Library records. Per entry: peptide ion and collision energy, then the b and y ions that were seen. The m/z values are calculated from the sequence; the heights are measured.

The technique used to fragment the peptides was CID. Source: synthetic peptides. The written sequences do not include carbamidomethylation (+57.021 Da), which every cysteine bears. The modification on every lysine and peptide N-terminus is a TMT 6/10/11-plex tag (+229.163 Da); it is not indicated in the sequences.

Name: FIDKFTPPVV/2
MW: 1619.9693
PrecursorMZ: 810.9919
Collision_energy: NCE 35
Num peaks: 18
314.21 5 y3
377.24 5 b1
411.26 78 y4
490.32 4 b2
512.31 3 y5
555.34 16 b5 2+
605.35 48 b3
605.87 70 b6 2+
622.88 10 y9 2+
654.39 8 b7 2+
702.92 10 b8 2+
752.45 100 b9 2+
962.61 5 b4
1016.63 39 y7
1109.68 17 b5
1131.66 5 y8
1210.72 94 b6
1244.75 5 y9

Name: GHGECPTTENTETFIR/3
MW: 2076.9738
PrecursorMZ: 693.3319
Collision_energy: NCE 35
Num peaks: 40
212.63 2 b2 2+
241.14 1 b3 2+
287.19 3 b1
288.20 6 y2
305.66 11 b4 2+
385.68 83 b5 2+
424.25 22 b2
434.20 11 b6 2+
435.27 12 y3
481.27 6 b3
484.73 35 b7 2+
505.25 3 y8 2+
535.25 14 b8 2+
536.32 31 y4
555.77 4 y9 2+
599.77 42 b9 2+
606.30 2 y10 2+
610.31 58 b4
654.83 77 y11 2+
656.79 49 b10 2+
665.36 30 y5
707.32 10 b11 2+
734.84 45 y12 2+
766.41 31 y6
770.35 100 b5
771.84 30 b12 2+
822.36 12 b13 2+
827.87 4 y14 2+
867.40 2 b6
880.45 54 y7
896.40 11 y15 2+
952.44 18 b15 2+
968.45 6 b7
1009.49 44 y8
1069.49 3 b8
1110.54 30 y9
1198.54 2 b9
1211.59 6 y10
1308.64 24 y11
1468.67 1 y12

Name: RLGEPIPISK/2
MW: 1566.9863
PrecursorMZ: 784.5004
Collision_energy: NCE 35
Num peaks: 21
376.28 25 y1
386.27 13 b1
448.28 3 b6 2+
463.31 25 y2
496.81 3 b7 2+
499.36 3 b2
553.35 5 b8 2+
556.38 14 b3
576.39 3 y3
591.87 1 y9 2+
596.87 2 b9 2+
673.44 99 y4
685.42 98 b4
883.58 100 y6
895.56 38 b6
992.61 5 b7
1012.62 1 y7
1069.65 12 y8
1105.69 13 b8
1182.73 15 y9
1192.73 12 b9